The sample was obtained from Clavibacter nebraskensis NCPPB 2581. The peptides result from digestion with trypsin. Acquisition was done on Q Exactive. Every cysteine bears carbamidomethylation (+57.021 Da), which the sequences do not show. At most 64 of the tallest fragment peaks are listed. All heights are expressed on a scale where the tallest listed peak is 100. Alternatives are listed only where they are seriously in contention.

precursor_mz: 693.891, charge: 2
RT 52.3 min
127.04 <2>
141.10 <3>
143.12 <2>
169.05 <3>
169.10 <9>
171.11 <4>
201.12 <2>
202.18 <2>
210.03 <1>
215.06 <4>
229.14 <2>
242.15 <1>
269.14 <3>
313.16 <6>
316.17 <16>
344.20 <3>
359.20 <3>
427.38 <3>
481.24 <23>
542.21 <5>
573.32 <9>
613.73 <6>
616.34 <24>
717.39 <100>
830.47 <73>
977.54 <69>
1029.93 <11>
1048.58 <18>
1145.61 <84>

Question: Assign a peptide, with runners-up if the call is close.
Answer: GIAPAFLTGAEALR (prob. 0.99)

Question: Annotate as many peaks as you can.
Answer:
616.34 y6
717.39 y7
359.20 y7++
830.47 y8
977.54 y9
1048.58 y10
1145.61 y11
573.32 y11++
171.11 b2
242.15 b3
143.12 a2
141.10 int AP-CO
169.10 int AP
316.17 int PAF

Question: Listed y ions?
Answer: y6, y7, y8, y9, y10 and y11.

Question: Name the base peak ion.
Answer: Ion y7 is the peak at m/z 717.39: the last 7 residues (TGAEALR), charge 1+.